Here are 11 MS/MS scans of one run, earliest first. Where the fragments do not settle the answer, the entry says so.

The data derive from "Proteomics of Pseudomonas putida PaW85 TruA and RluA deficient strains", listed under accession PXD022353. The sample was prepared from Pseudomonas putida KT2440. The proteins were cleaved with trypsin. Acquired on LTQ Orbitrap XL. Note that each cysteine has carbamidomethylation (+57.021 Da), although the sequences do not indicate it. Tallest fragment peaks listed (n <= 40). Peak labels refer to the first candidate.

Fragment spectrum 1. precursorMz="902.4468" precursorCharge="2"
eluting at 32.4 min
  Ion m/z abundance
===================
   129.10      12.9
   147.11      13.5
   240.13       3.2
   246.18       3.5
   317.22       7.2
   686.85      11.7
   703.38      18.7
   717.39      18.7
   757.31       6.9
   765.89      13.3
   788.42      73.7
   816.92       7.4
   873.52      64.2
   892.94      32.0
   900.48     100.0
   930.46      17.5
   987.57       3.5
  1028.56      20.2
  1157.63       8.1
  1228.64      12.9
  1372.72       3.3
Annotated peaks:
y1-H2O	129.10
y1	147.11
int(PAA)	240.13
y2	246.18
y3	317.22
y14++	686.85
b9-H2O	757.31
y16++	765.89
p-H2O++	892.94
y9	900.48
y10	1028.56
y11	1157.63
y12	1228.64
y14	1372.72
Peptide candidates:
  GNTASGSAEKPAASQEAVK with an M+1 precursor (99%)

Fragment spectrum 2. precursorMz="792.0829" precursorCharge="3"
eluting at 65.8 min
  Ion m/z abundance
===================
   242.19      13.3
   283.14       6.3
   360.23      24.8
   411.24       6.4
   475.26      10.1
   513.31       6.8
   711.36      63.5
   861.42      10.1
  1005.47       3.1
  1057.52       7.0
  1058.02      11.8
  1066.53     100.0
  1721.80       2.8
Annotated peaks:
b2	242.19
int(PGQ)	283.14
y3	360.23
int(KPGQ)	411.24
y18+++	711.36
y14++	861.42
y18-H2O++	1057.52
y18-NH3++	1058.02
y18++	1066.53
Peptide candidates:
  LKPGQKPQETYVEQCLNGRK with an M+1 precursor (60%)

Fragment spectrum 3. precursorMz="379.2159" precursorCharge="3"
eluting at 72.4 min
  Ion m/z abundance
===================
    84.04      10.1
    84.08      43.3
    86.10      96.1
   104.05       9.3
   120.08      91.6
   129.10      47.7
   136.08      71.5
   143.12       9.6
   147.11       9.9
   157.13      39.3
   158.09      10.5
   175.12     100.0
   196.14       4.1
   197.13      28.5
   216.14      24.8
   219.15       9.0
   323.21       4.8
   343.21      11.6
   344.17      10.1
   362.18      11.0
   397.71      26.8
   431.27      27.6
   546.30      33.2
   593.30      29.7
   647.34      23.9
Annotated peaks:
imm. Q-NH3	84.04
imm. K-NH3	84.08
imm. L/I	86.10
imm. F	120.08
y1-H2O	129.10
y1	147.11
y4++	216.14
b3-H2O	323.21
y3-NH3	343.21
y7++	397.71
y4	431.27
y5	546.30
y6	647.34
Peptide candidates:
  QLVFTDAGRK with an M+1 precursor (99%)

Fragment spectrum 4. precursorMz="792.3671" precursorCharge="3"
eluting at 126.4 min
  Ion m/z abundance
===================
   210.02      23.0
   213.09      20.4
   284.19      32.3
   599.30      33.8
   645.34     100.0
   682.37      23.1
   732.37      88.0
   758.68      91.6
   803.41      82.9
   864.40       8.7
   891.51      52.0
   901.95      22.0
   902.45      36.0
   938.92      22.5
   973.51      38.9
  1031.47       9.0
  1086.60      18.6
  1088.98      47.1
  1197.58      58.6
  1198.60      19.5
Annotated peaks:
y11++	599.30
y20+++	758.68
y8	864.40
y18++	1031.47
y19++	1088.98
y11	1197.58
Peptide candidates:
  VPDAGSYWYHPHVSSSEELGR with an M+2 precursor (60%)

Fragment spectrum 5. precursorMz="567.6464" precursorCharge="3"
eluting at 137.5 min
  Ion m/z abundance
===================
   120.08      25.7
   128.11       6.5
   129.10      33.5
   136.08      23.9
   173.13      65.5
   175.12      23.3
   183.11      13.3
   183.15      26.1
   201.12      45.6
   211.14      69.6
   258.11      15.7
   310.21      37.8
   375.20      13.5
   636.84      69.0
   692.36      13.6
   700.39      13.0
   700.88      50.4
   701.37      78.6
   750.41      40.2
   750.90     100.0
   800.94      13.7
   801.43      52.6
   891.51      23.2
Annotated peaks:
a2	173.13
y1	175.12
b2-H2O	183.11
b2	201.12
y3	375.20
y11++	636.84
y12-NH3++	692.36
y12++	700.88
y13++	750.41
y14++	800.94
Peptide candidates:
  VTVQSLEVVRVDAER with an M+1 precursor (70%)
  VTVQ(+0.98)SLEVVRVDAER (20%)

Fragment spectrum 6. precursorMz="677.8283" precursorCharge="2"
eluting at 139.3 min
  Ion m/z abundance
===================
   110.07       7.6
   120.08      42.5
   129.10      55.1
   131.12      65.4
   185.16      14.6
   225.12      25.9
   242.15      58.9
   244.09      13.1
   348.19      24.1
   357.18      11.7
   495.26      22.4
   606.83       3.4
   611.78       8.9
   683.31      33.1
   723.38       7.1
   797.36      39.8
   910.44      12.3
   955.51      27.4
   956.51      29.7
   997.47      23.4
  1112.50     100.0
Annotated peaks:
imm. F	120.08
y1-H2O	129.10
b2-NH3	225.12
b2	242.15
int(QD)	244.09
y4	348.19
b3	357.18
y5	495.26
y12-H2O++	611.78
y7	683.31
y8	797.36
y9	910.44
y10	997.47
y11	1112.50
Peptide candidates:
  LQDSLNGMFGSGK with an M+1 precursor (50%)
  LQDSLNGMFGGSK with an M+1 precursor (50%)

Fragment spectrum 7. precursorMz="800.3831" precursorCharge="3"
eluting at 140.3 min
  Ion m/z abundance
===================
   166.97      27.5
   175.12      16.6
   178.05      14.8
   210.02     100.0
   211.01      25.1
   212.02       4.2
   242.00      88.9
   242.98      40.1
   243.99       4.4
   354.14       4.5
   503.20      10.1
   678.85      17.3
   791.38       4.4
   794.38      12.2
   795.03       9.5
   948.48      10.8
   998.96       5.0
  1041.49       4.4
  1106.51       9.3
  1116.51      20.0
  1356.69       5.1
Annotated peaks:
y1	175.12
b4	503.20
p-NH3+++	794.38
y16++	948.48
b17++	998.96
b9	1041.49
Peptide candidates:
  CRADEGRVPNALMAEYYVQR with an M+1 precursor (60%)

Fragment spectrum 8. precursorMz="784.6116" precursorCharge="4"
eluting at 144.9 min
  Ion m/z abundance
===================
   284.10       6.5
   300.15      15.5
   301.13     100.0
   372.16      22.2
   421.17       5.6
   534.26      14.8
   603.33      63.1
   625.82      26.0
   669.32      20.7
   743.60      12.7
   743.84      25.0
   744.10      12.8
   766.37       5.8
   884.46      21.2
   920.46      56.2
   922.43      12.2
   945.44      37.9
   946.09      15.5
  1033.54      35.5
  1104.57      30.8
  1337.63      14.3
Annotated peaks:
b2	301.13
b3	372.16
y5	603.33
y11++	669.32
y24+++	945.44
y11	1337.63
Peptide candidates:
  YHAAGNDYLVYRDCVPFDCSKPMISR with an M+1 precursor (55%)

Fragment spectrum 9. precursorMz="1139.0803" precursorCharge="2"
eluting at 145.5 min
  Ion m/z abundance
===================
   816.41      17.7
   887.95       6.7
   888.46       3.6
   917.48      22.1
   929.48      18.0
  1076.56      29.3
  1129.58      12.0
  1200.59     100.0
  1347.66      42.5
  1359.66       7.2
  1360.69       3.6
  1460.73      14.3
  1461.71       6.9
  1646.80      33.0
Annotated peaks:
b8	816.41
y16++	887.95
y8	917.48
b9	929.48
b10	1076.56
p-H2O++	1129.58
y11	1200.59
y12	1347.66
b13	1359.66
y13	1460.73
y15	1646.80
Peptide candidates:
  VSLSDKGELFPADLSTGQQQR with an M+1 precursor (90%)

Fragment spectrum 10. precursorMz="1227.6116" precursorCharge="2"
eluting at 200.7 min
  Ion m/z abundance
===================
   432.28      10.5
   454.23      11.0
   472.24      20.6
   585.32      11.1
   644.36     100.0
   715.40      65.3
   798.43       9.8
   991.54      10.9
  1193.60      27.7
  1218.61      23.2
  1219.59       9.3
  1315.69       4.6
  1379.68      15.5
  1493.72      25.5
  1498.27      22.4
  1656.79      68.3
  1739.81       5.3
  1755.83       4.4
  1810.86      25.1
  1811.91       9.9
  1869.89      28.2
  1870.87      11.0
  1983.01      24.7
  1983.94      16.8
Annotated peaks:
y4	432.28
b4-H2O	454.23
b4	472.24
b5	585.32
y6	644.36
y7	715.40
b7	798.43
y9	991.54
y11	1193.60
p-H2O++	1218.61
y12	1379.68
y13	1493.72
y14	1656.79
b14	1739.81
y15	1755.83
b15	1810.86
y16	1869.89
y17	1983.01
Peptide candidates:
  EDKVLNVYNWSDYIAPDTIAK (99%)

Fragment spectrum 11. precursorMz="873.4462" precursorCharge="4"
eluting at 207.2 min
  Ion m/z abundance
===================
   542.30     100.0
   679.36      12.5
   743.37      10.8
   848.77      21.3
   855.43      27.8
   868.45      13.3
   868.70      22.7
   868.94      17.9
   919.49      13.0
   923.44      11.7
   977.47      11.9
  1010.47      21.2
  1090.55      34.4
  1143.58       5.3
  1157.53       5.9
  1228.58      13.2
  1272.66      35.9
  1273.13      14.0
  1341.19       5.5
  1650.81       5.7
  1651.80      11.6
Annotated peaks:
y6	542.30
y7	679.36
b7	743.37
y17++	855.43
p-H2O++++	868.70
p-NH3++++	868.94
y18++	919.49
y9	923.44
y10	1010.47
y11	1157.53
y12	1228.58
Peptide candidates:
  RAVEGTEYSVLNDAFKGPTLIAFSN(+0.98)EHPGAAAR with an M+1 precursor (90%)